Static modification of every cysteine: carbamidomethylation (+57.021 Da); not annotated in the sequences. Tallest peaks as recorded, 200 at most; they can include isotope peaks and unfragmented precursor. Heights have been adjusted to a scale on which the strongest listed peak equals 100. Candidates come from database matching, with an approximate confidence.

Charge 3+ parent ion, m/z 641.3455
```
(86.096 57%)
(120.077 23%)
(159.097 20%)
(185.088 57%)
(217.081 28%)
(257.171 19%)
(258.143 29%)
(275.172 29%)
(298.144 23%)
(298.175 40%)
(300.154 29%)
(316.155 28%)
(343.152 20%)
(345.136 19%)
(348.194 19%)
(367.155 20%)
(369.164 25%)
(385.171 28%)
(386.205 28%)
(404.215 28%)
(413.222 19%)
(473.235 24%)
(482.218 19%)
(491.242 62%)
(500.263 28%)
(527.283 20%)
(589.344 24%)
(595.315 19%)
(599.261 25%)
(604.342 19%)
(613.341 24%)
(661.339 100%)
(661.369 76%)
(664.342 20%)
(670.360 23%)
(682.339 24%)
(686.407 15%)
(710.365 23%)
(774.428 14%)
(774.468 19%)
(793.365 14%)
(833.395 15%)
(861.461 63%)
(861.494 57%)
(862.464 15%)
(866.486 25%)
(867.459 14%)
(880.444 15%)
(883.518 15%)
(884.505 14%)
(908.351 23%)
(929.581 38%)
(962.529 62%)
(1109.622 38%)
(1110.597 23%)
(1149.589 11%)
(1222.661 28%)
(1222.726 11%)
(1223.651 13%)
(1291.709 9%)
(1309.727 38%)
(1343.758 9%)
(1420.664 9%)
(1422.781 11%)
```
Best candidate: (ac)-AALDSLSLFTSLGLSEQK [high]
Elemental formula: C85H140N20O30
Theoretical neutral mass: 1921.0044 Da
Precursor error: +5.3 ppm
Protein match: Glutamine--tRNA ligase (QARS1, P47897)
Residues: 2-19
Residues whose order the peaks leave open: A1-L3, D4-S5, L6-S7, L8-F9, Q17-K18
Annotated peaks: immonium L/I 86.096, y2-NH3 258.143, y2 275.172, b3 298.175, ALD internal 300.154, y3-H2O 386.205, y3 404.215, y4-H2O 473.235, b5-H2O 482.218, y4 491.242, b6-H2O 595.315, y5 604.342, y6 661.339, b7-H2O 682.339, y7 774.428, y8 861.461, y8 iso1 862.464, y9 962.529, y11 1222.661, y12-H2O 1291.709, y13 1422.781

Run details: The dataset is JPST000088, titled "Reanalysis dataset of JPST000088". Sampled organism(s): Homo sapiens. Protease: trypsin. Spectrometer: TripleTOF 5600.